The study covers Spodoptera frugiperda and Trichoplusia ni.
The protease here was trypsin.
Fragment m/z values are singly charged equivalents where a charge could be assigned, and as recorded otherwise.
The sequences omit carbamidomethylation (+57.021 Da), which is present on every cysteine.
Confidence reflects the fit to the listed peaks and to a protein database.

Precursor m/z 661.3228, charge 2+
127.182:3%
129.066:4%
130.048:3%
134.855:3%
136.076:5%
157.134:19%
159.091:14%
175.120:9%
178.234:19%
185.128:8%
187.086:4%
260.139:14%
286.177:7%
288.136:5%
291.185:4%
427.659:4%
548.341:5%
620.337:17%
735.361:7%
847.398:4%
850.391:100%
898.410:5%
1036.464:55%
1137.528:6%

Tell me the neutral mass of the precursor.
Multiplying (m/z − 1.00728) by 2 gives a neutral mass of 1320.631 Da.

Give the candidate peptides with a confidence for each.
1. ALTWN(+0.98)DSASSLR, 99%

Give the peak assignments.
a2+ at 157.134, imm. W at 159.091, y1+ at 175.120, b2+ at 185.128, int. TW-CO at 260.139, b3+ at 286.177, int. TW at 288.136, y6+ at 620.337, y7+ at 735.361, y8+ at 850.391, y9+ at 1036.464, y10+ at 1137.528

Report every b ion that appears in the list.
b2 and b3.

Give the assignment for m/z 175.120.
m/z 175.120 represents y1+, namely the last residue (R), charge 1+.

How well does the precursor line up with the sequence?
The calculated value is m/z 661.3228, and the resulting error is 0.0 ppm.